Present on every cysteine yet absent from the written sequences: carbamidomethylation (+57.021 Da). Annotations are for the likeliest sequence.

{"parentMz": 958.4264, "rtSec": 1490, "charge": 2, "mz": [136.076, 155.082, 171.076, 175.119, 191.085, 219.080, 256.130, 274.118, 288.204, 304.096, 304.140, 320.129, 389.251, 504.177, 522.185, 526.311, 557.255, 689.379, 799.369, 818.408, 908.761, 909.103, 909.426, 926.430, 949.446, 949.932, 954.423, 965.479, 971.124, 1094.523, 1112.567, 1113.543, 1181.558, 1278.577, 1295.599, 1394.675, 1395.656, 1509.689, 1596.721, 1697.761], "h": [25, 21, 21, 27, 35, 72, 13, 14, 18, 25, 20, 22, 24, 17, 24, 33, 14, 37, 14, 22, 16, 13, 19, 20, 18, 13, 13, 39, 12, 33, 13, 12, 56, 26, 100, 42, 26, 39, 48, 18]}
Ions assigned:
y10	1295.599
b2	219.080
y9	1181.558
y13	1596.721
y11	1394.675
y12	1509.689
y7	965.479
y5	689.379
a2	191.085
y4	526.311
y8	1094.523
y1	175.119
y10-17	1278.577
imm. Y	136.076
y3	389.251
b5	522.185
y6	818.408
b3	320.129
b2-64	155.082
p-64^2+	926.430
y2	288.204
y14	1697.761
b5-18	504.177
b6-64	557.255
b3-64	256.130
p-17^2+	949.932
Best hit: M[+15.9949]ATSDVNSEFEYHTIR
Probability correct: 99%
Mods: oxidation on M1
Molecular formula: C81H122N22O30S
Calculated mass: 1914.8418 Da
Precursor mass error: -1.8 ppm
Explained intensity: 78%
Backbone bonds with an ion: 14 of 15
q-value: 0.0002
Protein match: Protein DD3-3 (pdam_00003549, A0A3M6V6G1)
Location: 1588-1603

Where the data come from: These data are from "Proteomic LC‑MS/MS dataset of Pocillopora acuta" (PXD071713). Taxonomy: Pocillopora acuta. Sample conditions: material: whole larvae (pool of 10); time: stage 4 settler. The peptides result from digestion with trypsin. Instrument and fragmentation method: Q Exactive HF, HCD.